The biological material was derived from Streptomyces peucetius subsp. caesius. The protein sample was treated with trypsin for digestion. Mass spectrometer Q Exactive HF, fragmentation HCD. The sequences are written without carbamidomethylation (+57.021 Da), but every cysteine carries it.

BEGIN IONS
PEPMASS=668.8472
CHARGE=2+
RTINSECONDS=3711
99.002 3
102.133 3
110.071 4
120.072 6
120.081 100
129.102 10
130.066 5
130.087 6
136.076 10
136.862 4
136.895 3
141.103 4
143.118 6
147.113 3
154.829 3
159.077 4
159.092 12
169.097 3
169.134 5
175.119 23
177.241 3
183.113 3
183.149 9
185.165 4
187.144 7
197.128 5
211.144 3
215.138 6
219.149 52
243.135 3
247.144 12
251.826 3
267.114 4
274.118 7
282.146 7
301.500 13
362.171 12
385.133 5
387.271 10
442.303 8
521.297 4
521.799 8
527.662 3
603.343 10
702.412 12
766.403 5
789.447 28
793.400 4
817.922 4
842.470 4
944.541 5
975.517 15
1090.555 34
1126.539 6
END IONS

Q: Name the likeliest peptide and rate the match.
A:
1) FVDWSVTDVLR	secure

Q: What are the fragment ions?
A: Imm-F (120.081), Imm-W (159.092), y1 (175.119), a2 (219.149), b2 (247.144), internal WS (274.118), b3 (362.171), y3 (387.271), y5 (603.343), y6 (702.412), y7 (789.447), y8 (975.517), y9 (1090.555)

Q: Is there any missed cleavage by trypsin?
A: Zero.

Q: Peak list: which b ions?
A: b2 and b3.

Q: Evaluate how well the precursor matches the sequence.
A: theoretical_mz=668.8484; error=-1.8 ppm.